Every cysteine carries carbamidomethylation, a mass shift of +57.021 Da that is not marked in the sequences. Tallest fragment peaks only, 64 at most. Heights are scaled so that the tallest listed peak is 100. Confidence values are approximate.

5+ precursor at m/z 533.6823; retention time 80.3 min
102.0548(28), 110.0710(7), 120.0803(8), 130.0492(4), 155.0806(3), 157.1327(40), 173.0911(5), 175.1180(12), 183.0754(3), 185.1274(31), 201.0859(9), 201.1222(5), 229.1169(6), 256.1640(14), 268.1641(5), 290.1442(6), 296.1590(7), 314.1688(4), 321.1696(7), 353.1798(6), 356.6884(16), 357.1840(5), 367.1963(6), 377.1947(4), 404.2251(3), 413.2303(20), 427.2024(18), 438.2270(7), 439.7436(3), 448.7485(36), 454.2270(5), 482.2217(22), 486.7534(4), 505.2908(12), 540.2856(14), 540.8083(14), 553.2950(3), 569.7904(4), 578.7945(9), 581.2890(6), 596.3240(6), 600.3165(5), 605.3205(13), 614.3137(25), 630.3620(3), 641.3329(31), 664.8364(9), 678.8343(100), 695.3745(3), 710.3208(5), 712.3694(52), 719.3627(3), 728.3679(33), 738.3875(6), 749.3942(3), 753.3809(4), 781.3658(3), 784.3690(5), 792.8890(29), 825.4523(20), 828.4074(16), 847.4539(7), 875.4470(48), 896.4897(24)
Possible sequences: {"YRLSFAHPPSAEVEAIALATLHDR": 0.99}
Modifications: none | Elemental formula: C120H186N34O35 | Calculated mass: 2663.3820 Da | Error: -2.6 ppm | Matched intensity: 91% | Cleavages seen: 17 of 23 | Neutral mass: 2663.375 Da
Peak assignments:
102.0548(28) [imm(E)], 110.0710(7) [imm(H)], 120.0803(8) [imm(F)], 130.0492(4) [n/a], 155.0806(3) [internal AT-H2O], 157.1327(40) [internal AI-CO], 173.0911(5) [internal AT], 175.1180(12) [y(1)], 183.0754(3) [internal AE-H2O], 185.1274(31) [internal AI], 201.0859(9) [internal AE], 201.1222(5) [internal LS], 229.1169(6) [internal EV], 256.1640(14) [internal AIA], 268.1641(5) [n/a], 290.1442(6) [y(2)], 296.1590(7) [internal EAI-H2O], 314.1688(4) [internal EAI], 321.1696(7) [y(5)++], 353.1798(6) [internal PPSA], 356.6884(16) [y(6)++], 357.1840(5) [n/a], 367.1963(6) [n/a], 377.1947(4) [n/a], 404.2251(3) [y(7)-H2O++], 413.2303(20) [y(7)++], 427.2024(18) [y(3)], 438.2270(7) [b(7)++], 439.7436(3) [y(8)-H2O++], 448.7485(36) [y(8)++], 454.2270(5) [n/a], 482.2217(22) [internal PPSAE], 486.7534(4) [b(8)++], 505.2908(12) [y(9)++], 540.2856(14) [y(4)], 540.8083(14) [y(10)++], 553.2950(3) [n/a], 569.7904(4) [b(10)-H2O++], 578.7945(9) [b(10)++], 581.2890(6) [internal PPSAEV], 596.3240(6) [y(11)-H2O++], 600.3165(5) [n/a], 605.3205(13) [n/a], 614.3137(25) [b(11)++], 630.3620(3) [n/a], 641.3329(31) [y(5)], 664.8364(9) [n/a], 678.8343(100) [b(12)++], 695.3745(3) [n/a], 710.3208(5) [n/a], 712.3694(52) [y(6)], 719.3627(3) [b(13)-H2O++], 728.3679(33) [b(13)++], 738.3875(6) [b(6)], 749.3942(3) [n/a], 753.3809(4) [n/a], 781.3658(3) [n/a], 784.3690(5) [b(14)-NH3++], 792.8890(29) [b(14)++], 825.4523(20) [y(7)], 828.4074(16) [b(15)++], 847.4539(7) [a(7)], 875.4470(48) [b(7)], 896.4897(24) [y(8)]

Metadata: The sample originates from Homo sapiens. Digestion protease: trypsin. Ions fragmented via HCD.